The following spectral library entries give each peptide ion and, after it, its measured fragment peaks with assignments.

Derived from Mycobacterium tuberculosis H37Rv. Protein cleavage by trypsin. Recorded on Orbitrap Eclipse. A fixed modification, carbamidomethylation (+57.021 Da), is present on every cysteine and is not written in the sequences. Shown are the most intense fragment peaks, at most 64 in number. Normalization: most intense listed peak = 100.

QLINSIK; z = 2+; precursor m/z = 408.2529
110.071 26
120.081 45
129.066 27
129.095 8
129.102 79 y1-H2O
130.067 16
130.086 41 y1-NH3
136.076 78
141.217 11
143.118 17
147.091 12
147.113 71 y1
153.492 12
157.061 13
158.093 26
164.105 11
171.091 16
171.114 17
173.129 24
175.090 21
175.119 100
181.059 17
181.655 23
181.670 13
183.113 14
186.124 14
187.144 20
196.145 45
197.128 60
199.107 13
201.124 15
204.134 16
207.658 15
214.155 19 a2
215.139 12
224.140 29 b2-H2O
246.156 36
260.194 16 y2
286.643 16
297.156 29 int(INS-H2O)
301.131 19
315.167 29 int(INS)
354.278 30
359.239 43
399.247 30 parent-H2O++
415.175 16
444.243 21 y4-NH3
451.267 22 b4-H2O
458.891 16
461.274 67 y4
467.227 22
472.322 31
498.243 23
520.290 41
526.360 15
537.278 28
538.291 84 b5-H2O
574.354 52 y5
614.295 52
685.327 37
Est. probability: 95%

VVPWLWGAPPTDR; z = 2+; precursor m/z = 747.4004
110.071 2
114.020 2
114.099 2
120.081 8
125.070 8
129.102 4
130.756 2
132.329 3
136.075 5
136.511 2
152.863 2
159.091 5 immonium W
167.082 4
171.149 14 a2
174.055 5
175.118 20 y1
181.661 16
185.167 3
199.144 3 b2
200.140 3
201.122 4
213.158 3
256.144 28 int(PW-CO)
284.139 87 int(PW)
334.103 6
340.203 4
385.128 4
397.224 47 int(PWL)
424.176 3
474.268 15
481.175 4
488.242 3 y4
496.291 10 int(VPWL)
525.264 4
555.308 5
568.276 5 y5-NH3
569.268 3
583.308 11
585.300 58 y5
640.332 4
648.329 20 y11++
648.832 25 y11++ iso1
649.345 5
656.338 13 y6
682.377 5
683.366 9
711.365 14 int(PWLWGA)
713.359 70 y7
719.357 3
787.466 18
859.525 4
886.531 9
899.437 100 y8
1012.521 54 y9
1015.578 8
1198.599 12 y10
1295.652 21 y11
1296.648 22 y11 iso1
Est. probability: 99%

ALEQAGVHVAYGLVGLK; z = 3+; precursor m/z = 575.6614
110.071 8 immonium H
120.081 6
129.066 7 int(AG)
129.102 8 y1-H2O
130.065 4
130.086 6 y1-NH3
136.076 5 immonium Y
147.113 13 y1
157.134 100 a2
175.119 5
185.129 30 b2
209.140 4 int(VH-CO)
215.139 7 int(LE-CO)
237.135 6 int(VH)
240.099 16 int(EQ-H2O)
243.134 6 int(LE)
258.109 6 int(EQ)
260.197 5 y2
272.173 4
294.157 5 int(GVH)
311.136 8
314.173 4 b3
317.219 22 y3
365.193 4 int(AGVH)
368.158 6
416.288 11 y4
447.254 4
464.263 6
476.227 5
485.239 4
528.815 33 y10++
535.299 3
586.393 15 y6
604.286 6
606.859 19 y12++
622.296 8
642.378 49 y13++
697.402 21
697.897 51 y14-NH3++
703.354 6
706.407 19 y14++
721.364 6
740.409 4
749.456 20 y7
753.411 13
761.923 51 y15-H2O++
770.929 79 y15++
774.391 5
792.401 4
820.493 51 y8
827.467 8 y16++
919.561 30 y9
922.549 4
923.564 6
994.472 4
1052.601 3
1056.618 31 y10
1107.560 4
1125.569 5
1135.595 4
1212.702 7 y12
1224.637 4
1281.653 5
1283.745 6 y13
Est. probability: 99%